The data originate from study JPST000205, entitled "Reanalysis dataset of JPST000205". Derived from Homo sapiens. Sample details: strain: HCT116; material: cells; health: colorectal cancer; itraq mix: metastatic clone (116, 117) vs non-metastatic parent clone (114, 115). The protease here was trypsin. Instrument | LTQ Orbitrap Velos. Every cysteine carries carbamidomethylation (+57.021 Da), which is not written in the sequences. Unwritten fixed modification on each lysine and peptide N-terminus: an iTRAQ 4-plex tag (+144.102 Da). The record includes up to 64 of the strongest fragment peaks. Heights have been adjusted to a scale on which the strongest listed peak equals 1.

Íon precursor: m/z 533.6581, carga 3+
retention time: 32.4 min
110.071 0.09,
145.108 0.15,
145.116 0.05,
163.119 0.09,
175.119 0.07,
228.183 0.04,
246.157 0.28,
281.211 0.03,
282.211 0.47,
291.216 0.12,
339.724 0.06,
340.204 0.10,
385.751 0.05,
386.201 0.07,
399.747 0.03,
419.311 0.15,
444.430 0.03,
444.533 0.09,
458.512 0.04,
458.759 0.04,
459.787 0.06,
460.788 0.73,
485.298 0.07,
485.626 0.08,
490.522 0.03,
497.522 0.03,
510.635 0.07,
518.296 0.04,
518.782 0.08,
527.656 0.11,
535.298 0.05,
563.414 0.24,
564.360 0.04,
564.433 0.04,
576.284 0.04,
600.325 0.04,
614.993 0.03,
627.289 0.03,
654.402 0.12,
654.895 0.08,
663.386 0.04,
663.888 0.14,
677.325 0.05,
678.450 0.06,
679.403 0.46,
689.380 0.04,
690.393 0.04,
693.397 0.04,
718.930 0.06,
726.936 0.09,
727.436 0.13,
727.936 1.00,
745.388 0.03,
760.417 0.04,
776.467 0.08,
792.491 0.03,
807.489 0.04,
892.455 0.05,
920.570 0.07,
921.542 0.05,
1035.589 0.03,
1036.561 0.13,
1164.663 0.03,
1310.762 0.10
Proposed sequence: FKDLEDKK - 99%
Monoisotopic mass: 1597.9527 Da; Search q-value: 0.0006; Protein match: Ubiquitin carboxyl-terminal hydrolase 14 (USP14, P54578); Organism: Homo sapiens; Residues whose order the peaks leave open: none
Annotated peaks: 460.788 = y5++, 282.211 = y2++, 679.403 = b3, 563.414 = y2, 1036.561 = b6, 654.402 = y7++, 291.216 = y1, 527.656 = p-H2O+++, 340.204 = b3++, 518.782 = b6++, 920.570 = y5, 339.724 = y3++, 678.450 = y3, 921.542 = b5, 518.296 = y6++, 807.489 = y4, 792.491 = b4, 1035.589 = y6